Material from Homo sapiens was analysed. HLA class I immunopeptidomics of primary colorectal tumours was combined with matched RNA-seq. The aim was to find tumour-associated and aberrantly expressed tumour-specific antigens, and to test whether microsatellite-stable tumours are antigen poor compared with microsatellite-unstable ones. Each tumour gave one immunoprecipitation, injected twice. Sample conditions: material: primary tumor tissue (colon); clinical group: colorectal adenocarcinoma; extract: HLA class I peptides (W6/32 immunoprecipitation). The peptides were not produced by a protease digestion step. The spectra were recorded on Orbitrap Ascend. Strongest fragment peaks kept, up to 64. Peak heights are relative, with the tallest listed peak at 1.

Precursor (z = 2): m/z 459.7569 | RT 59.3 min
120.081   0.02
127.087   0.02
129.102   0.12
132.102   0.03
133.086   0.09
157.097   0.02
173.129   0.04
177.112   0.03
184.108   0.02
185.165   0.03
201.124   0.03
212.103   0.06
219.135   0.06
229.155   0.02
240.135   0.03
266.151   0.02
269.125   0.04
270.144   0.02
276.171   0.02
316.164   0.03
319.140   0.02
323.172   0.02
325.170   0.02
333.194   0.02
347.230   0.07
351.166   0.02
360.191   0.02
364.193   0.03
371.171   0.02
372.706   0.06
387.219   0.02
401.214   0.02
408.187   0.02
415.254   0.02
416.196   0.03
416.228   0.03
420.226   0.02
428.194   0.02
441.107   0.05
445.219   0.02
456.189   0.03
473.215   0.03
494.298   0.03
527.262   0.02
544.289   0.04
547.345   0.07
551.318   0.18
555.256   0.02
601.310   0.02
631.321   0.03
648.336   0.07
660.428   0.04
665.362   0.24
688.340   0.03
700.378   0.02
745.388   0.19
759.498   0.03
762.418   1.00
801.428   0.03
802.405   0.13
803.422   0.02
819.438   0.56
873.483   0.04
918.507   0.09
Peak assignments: 120.081 [Imm-F], 129.102 [a(2)], 132.102 [y(1)], 157.097 [b(2)], 184.108 [int PN-CO], 201.124 [y(2)-H2O], 212.103 [int PN], 219.135 [y(2)], 269.125 [int GPN], 276.171 [int FK], 319.140 [int NGF], 333.194 [int GFK], 347.230 [y(3)], 351.166 [b(4)-NH3], 372.706 [y(7)-H2O(2+)], 401.214 [y(8)-H2O(2+)], 408.187 [b(5)-NH3], 416.196 [int PNGF], 420.226 [int GFKS], 494.298 [y(4)], 544.289 [int PNGFK], 551.318 [y(5)], 555.256 [b(6)-NH3], 631.321 [int PNGFKS], 648.336 [y(6)-NH3], 665.362 [y(6)], 700.378 [b(7)], 745.388 [y(7)-NH3], 762.418 [y(7)], 801.428 [y(8)-H2O], 802.405 [y(8)-NH3], 819.438 [y(8)], 918.507 [precursor]
Best match: VGPNGFKSL
Confidence: confident
Formula: C42H67N11O12; Calculated mass: 917.4971 Da; Bond coverage: 8 of 8; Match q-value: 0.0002; Species: Homo sapiens; Neutral mass: 917.499 Da; Order not fixed by the main ion series: none